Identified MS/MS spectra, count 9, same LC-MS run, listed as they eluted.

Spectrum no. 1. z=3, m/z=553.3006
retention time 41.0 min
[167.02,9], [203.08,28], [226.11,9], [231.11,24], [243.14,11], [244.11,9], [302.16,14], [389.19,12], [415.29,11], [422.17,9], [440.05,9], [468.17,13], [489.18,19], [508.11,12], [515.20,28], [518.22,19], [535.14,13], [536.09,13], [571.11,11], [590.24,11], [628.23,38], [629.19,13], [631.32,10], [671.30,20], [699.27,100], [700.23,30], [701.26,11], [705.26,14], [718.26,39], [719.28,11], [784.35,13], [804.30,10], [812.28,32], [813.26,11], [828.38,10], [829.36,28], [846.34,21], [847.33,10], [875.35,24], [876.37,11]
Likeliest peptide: RNDELAIQSIENKK (firm)
Assignments: 699.27 b6, 718.26 y6, 628.23 b5, 812.28 b7, 700.23 b6 13C, 829.36 y7-NH3, 515.20 b4, 846.34 y7, 671.30 a6, 518.22 y4, 629.19 b5 13C, 389.19 y3, 813.26 b7 13C, 243.14 a2, 719.28 y6 13C, 828.38 y7-H2O, 847.33 y7 13C, 631.32 y5

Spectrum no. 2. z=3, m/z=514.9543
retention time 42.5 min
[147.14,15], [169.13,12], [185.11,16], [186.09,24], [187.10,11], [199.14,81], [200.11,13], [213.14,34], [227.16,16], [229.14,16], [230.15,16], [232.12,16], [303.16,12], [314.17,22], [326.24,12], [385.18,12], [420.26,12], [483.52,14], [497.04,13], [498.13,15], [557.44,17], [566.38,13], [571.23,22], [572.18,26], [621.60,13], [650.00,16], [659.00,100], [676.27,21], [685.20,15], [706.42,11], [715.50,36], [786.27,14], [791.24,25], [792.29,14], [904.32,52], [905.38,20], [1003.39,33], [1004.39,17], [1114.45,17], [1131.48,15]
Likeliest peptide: IIGQQVLDKQASDK (firm)
Assignments: 659.00 y12++, 199.14 a2, 904.32 y8, 715.50 y13++, 1003.39 y9, 791.24 y7, 676.27 y6, 905.38 y8 13C, 1114.45 y10-NH3, 1004.39 y9 13C, 227.16 b2, 1131.48 y10, 147.14 y1, 498.13 b9++, 792.29 y7 13C, 566.38 y10++, 706.42 y13-H2O++

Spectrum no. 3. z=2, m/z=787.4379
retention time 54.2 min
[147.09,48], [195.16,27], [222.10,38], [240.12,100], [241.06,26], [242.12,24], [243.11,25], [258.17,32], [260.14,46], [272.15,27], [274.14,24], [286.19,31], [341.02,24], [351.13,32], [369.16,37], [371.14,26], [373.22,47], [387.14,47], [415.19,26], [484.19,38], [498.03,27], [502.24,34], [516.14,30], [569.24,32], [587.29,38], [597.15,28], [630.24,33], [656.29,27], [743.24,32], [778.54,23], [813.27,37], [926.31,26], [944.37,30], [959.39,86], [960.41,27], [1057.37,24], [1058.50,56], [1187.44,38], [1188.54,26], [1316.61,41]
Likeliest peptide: EKEEVSELKELLK (firm)
Assignments: 240.12 b2-H2O, 959.39 y8, 1058.50 y9, 147.09 y1, 387.14 b3, 373.22 y3, 260.14 y2, 1316.61 y11, 1187.44 y10, 484.19 y4-H2O, 369.16 b3-H2O, 813.27 b7-H2O, 502.24 y4, 630.24 y5, 743.24 y6, 258.17 b2, 944.37 b8, 516.14 b4, 597.15 b5-H2O, 960.41 y8 13C, 498.03 b4-H2O, 926.31 b8-H2O, 1188.54 y10 13C, 243.11 y2-NH3, 778.54 parent-H2O++

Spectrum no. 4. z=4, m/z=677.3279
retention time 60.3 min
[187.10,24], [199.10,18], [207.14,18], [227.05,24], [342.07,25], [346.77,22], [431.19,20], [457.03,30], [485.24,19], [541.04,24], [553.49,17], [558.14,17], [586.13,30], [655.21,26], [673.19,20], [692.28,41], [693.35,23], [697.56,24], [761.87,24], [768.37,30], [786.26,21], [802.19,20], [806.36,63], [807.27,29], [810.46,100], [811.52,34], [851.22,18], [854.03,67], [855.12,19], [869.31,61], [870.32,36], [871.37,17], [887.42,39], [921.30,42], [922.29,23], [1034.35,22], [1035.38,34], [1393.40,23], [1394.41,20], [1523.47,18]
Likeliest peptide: SFLHTSLTISPEDDEIDNPYREK (firm)
Assignments: 810.46 y13++, 854.03 y14++ or b22+++, 806.36 y6, 869.31 b8-H2O, 921.30 y7, 692.28 y5, 887.42 b8, 870.32 b8-H2O 13C, 586.13 b5, 768.37 b7-H2O, 457.03 a4, 807.27 y6 13C, 655.21 b6-H2O, 697.56 y11++, 761.87 y12++, 693.35 y5 13C, 922.29 y7 13C, 1393.40 y11, 1034.35 y8, 346.77 y5++, 786.26 b7, 1394.41 y11 13C, 673.19 b6, 485.24 b4, 558.14 a5

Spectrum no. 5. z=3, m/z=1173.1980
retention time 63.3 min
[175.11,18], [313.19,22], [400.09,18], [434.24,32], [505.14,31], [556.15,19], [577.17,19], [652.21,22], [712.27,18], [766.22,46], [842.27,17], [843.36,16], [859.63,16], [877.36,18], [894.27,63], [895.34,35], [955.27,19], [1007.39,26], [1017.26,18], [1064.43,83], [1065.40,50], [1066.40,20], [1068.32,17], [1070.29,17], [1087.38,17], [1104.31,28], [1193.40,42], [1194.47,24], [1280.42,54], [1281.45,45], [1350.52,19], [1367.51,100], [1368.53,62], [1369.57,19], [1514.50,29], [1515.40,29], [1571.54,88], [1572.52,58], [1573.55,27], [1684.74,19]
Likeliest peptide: GTSEDSKPTNSPVDDESSLGFSSEGIQNFASTAR (firm)
Assignments: 1367.51 y13, 1571.54 y15, 1064.43 y10, 894.27 y8, 1368.53 y13 13C, 1572.52 y15 13C, 1280.42 y12, 1065.40 y10 13C, 766.22 y7, 1281.45 y12 13C, 1193.40 y11, 895.34 y8 13C, 434.24 y4, 505.14 y5, 1514.50 y14 or y29++, 1104.31 b11, 1007.39 y9, 1194.47 y11 13C, 652.21 y6, 1684.74 y16, 577.17 b6, 1350.52 y13-NH3, 877.36 y17-H2O++ or y8-NH3, 1017.26 b10, 175.11 y1, 1087.38 b11-NH3

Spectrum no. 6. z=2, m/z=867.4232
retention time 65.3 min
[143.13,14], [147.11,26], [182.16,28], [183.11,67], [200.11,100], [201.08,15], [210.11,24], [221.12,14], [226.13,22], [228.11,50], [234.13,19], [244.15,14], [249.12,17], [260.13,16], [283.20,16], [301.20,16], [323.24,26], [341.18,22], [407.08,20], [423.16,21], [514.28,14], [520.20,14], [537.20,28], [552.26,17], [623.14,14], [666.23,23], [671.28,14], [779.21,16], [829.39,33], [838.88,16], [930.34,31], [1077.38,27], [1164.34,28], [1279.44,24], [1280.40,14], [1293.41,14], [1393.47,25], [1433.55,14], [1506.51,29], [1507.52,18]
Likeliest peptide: QVLNDSFTYENYLK (firm)
Assignments: 200.11 a2, 228.11 b2, 829.39 y6, 930.34 y7, 1506.51 y12, 537.20 y4, 1164.34 y9, 1077.38 y8, 323.24 b3-H2O, 147.11 y1, 1393.47 y11, 1279.44 y10, 210.11 b2-H2O, 666.23 y5, 341.18 b3, 423.16 y3, 1507.52 y12 13C, 552.26 b5-H2O, 260.13 y2, 1293.41 b11-H2O, 1280.40 y10 13C, 520.20 y4-NH3

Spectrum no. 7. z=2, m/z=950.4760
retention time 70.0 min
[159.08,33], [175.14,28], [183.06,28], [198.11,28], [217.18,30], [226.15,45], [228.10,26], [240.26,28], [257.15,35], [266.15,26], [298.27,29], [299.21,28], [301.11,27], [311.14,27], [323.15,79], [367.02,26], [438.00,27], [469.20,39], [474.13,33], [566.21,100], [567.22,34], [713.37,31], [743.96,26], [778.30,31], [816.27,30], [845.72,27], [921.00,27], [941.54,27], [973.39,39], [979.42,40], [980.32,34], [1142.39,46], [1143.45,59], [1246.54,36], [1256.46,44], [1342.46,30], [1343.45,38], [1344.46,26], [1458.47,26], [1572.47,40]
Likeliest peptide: QSINDSLYYLNDSVIR (good)
Assignments: 1142.39 y9, 979.42 y8, 474.13 y4, 1342.46 y11, 816.27 y7, 175.14 y1, 311.14 b3-H2O, 301.11 a3, 941.54 parent-H2O++

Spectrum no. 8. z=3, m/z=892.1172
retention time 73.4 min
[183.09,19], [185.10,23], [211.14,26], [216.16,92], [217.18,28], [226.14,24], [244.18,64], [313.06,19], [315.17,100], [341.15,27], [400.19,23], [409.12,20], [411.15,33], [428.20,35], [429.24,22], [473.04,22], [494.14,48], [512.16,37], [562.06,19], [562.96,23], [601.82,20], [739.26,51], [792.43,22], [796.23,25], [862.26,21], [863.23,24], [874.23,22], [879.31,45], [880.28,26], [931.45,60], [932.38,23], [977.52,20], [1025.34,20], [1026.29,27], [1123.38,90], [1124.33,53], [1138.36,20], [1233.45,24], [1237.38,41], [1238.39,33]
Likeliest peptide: SQVIINASPPSETINPFSDNTFAPK (good)
Assignments: 315.17 y3, 216.16 b2, 1123.38 y10, 244.18 y2, 931.45 y17++, 1124.33 y10 13C, 879.31 y8, 1237.38 y11, 428.20 b4, 411.15 b4-NH3, 1238.39 y11 13C, 1026.29 y9, 880.28 y8 13C, 796.23 b8-NH3, 226.14 y2-H2O, 400.19 a4, 792.43 y7, 862.26 y8-NH3

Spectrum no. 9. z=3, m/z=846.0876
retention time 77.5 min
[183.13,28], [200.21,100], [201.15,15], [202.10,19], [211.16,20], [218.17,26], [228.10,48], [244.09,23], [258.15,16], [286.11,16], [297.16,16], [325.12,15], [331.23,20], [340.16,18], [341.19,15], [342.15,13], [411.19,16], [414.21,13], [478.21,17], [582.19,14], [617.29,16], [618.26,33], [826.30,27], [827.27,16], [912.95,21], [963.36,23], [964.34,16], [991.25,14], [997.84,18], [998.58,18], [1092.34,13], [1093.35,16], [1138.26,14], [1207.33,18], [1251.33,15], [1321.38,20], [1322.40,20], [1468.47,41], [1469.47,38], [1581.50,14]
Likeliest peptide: NLNSLGIDQIFNDEHGGYAFLAK (firm)
Assignments: 200.21 a2 or y2-H2O, 228.10 b2, 1468.47 y13, 1469.47 y13 13C, 826.30 y8, 218.17 y2, 963.36 y9, 912.95 y16++ or b17++, 331.23 y3, 1322.40 y12 13C, 1321.38 y12, 1207.33 y11, 997.84 y18++, 478.21 y4, 411.19 b4-H2O, 964.34 y9 13C, 325.12 b3-NH3, 582.19 b6-NH3, 1581.50 y14, 414.21 b8++ or y8++, 1092.34 y10

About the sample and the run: Source species: Plasmodium berghei ANKA. The protease here was trypsin. Measured on Orbitrap Fusion Lumos. Low-resolution MS/MS; allow 0.5 m/z on fragment masses.